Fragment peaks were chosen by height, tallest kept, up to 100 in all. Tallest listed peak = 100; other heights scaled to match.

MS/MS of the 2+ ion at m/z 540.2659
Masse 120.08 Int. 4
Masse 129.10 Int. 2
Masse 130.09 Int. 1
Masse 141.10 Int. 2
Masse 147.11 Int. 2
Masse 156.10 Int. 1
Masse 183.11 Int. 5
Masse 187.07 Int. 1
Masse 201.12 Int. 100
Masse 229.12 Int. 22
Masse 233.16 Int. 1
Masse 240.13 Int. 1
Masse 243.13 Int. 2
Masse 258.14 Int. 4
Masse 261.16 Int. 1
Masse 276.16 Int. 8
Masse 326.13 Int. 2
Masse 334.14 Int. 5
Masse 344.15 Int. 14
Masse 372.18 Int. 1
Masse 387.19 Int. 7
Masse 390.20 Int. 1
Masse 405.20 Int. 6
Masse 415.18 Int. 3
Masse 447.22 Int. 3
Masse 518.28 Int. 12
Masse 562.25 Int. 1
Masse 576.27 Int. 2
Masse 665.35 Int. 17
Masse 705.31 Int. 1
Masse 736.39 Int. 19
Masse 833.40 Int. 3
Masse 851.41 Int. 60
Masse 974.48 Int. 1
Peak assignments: 147.11 y1; 276.16 y2; 405.20 y3; 518.28 y4; 665.35 y5; 736.39 y6; 851.41 y7; 229.12 b2; 344.15 b3; 415.18 b4; 562.25 b5; 129.10 y1-H2O; 130.09 y1-NH3; 258.14 y2-H2O; 387.19 y3-H2O; 833.40 y7-H2O; 326.13 b3-H2O; 201.12 a2; 187.07 internal-DA; 233.16 internal-FL-CO; 243.13 internal-LE; 261.16 internal-FL; 334.14 internal-DAF; 372.18 internal-LEE; 390.20 internal-FLE; 447.22 internal-LDAF; 120.08 Imm-F
Peptide candidates:
* DLDAFLEEK | 0.99
PTMs: none; Formula: C48H74N10O18; Calculated monoisotopic mass: 1078.5183 Da; Cleavages seen: 7 of 8; Neutral mass: 1078.517 Da; Order taken from the database: D1-L2

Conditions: Conditions of this sample: material: cell lysate; treatment: vehicle (DMSO); time: 4 h. Enzymatic digestion was performed using trypsin. Which instrument? Orbitrap Fusion.